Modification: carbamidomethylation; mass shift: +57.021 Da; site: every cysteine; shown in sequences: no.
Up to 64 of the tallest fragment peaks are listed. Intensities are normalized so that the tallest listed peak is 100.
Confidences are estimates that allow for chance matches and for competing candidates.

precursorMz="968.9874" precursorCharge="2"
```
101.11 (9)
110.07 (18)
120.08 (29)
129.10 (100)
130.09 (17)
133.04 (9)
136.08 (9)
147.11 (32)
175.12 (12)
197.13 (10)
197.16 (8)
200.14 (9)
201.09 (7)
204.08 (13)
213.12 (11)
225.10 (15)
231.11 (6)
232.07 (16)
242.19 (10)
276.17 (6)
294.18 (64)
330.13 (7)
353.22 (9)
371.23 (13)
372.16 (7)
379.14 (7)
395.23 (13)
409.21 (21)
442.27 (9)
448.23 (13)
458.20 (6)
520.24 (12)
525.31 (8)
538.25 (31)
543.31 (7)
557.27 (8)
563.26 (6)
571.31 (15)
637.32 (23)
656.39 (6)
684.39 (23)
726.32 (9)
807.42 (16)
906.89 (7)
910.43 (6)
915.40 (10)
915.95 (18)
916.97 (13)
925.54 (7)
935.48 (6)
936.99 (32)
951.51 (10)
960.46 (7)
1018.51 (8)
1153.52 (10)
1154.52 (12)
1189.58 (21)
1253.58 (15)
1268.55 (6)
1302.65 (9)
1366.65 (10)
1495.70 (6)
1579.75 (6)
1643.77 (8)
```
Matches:
  KLEAELGNM[Oxidation]QGLVEDFK	secure, 99%
Modified residues: oxidation on M9; Formula: C84H137N21O29S; Theoretical neutral mass: 1935.9612 Da; Precursor error: -0.5 ppm; Protein match: Keratin, type II cytoskeletal 8 (KRT8, P05787); Protein's organism: Homo sapiens; Residues the ladder does not order: K1-L2, G7-M9, G11-L12
Interpreted peaks:
```
101.11 (9) a1
110.07 (18) unassigned
120.08 (29) F immonium
129.10 (100) y1-H2O
130.09 (17) y1-NH3
133.04 (9) unassigned
136.08 (9) unassigned
147.11 (32) y1
175.12 (12) unassigned
197.13 (10) unassigned
197.16 (8) unassigned
200.14 (9) unassigned
201.09 (7) EA internal
204.08 (13) unassigned
213.12 (11) unassigned
225.10 (15) unassigned
231.11 (6) unassigned
232.07 (16) unassigned
242.19 (10) b2
276.17 (6) y2-H2O
294.18 (64) y2
330.13 (7) EAE internal
353.22 (9) b3-H2O
371.23 (13) b3
372.16 (7) unassigned
379.14 (7) unassigned
395.23 (13) unassigned
409.21 (21) y3
442.27 (9) b4
448.23 (13) unassigned
458.20 (6) unassigned
520.24 (12) y4-H2O
525.31 (8) unassigned
538.25 (31) y4
543.31 (7) unassigned
557.27 (8) b10-NH3++
563.26 (6) unassigned
571.31 (15) b5
637.32 (23) y5
656.39 (6) unassigned
684.39 (23) b6
726.32 (9) unassigned
807.42 (16) y7
906.89 (7) unassigned
910.43 (6) unassigned
915.40 (10) unassigned
915.95 (18) unassigned
916.97 (13) unassigned
925.54 (7) unassigned
935.48 (6) y8
936.99 (32) precursor-CH4SO++
951.51 (10) unassigned
960.46 (7) precursor-NH3++
1018.51 (8) unassigned
1153.52 (10) unassigned
1154.52 (12) unassigned
1189.58 (21) y11-CH4SO
1253.58 (15) y11
1268.55 (6) unassigned
1302.65 (9) unassigned
1366.65 (10) y12
1495.70 (6) y13
1579.75 (6) unassigned
1643.77 (8) unassigned
```

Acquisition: The biological source of the sample is Homo sapiens. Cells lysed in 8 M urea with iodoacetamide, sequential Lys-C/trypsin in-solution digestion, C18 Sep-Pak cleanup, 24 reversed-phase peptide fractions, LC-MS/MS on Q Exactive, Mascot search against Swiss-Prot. MS/MS fragmentation: HCD.